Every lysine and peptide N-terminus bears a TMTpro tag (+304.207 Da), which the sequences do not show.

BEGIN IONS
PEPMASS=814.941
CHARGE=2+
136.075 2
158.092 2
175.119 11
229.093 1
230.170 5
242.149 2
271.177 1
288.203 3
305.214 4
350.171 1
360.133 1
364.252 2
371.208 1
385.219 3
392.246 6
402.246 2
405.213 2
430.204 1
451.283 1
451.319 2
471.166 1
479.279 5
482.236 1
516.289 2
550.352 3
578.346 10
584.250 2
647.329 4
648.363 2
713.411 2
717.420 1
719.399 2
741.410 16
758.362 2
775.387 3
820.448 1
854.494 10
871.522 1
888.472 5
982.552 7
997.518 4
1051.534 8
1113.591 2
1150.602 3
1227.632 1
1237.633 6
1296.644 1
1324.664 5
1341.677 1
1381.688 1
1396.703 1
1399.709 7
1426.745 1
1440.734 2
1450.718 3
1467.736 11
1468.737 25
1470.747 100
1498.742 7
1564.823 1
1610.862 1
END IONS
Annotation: 136.075 imm. Y | 158.092 y1-NH3 | 175.119 y1 | 271.177 y2-NH3 | 288.203 y2 | 305.214 cleaved tag | 350.171 SVY internal | 360.133 MNN internal | 364.252 a1 | 385.219 y3-NH3 | 392.246 b1 | 402.246 y3 | 405.213 YLQ internal | 451.283 a2 | 479.279 b2 | 516.289 y4 | 550.352 a3 | 578.346 b3 | 647.329 y5 | 713.411 a4 | 741.410 b4 | 758.362 y6-NH3 | 775.387 y6 | 854.494 b5 | 888.472 y7 | 982.552 b6 | 1051.534 y8 | 1113.591 b7 | 1150.602 y9 | 1227.632 b8 | 1237.633 y10 | 1324.664 b9-NH3 | 1341.677 b9
Possible sequences:
#1 SSVYLQMNNLR (99%)
Elemental formula: C64[13C]7H118N18[15N]2O21S
Bonds covered: 10 of 10
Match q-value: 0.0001

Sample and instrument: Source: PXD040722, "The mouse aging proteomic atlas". Species sampled: Mus musculus. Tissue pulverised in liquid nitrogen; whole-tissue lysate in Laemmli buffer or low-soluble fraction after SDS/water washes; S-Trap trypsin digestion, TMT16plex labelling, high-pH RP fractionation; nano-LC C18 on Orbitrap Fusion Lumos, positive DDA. Experimental condition: strain: C57BL/6J; genotype: wild type; mixed in run: ages 6, 15, 24 and 30 months. Proteins were digested with trypsin. MS used: Orbitrap Fusion Lumos.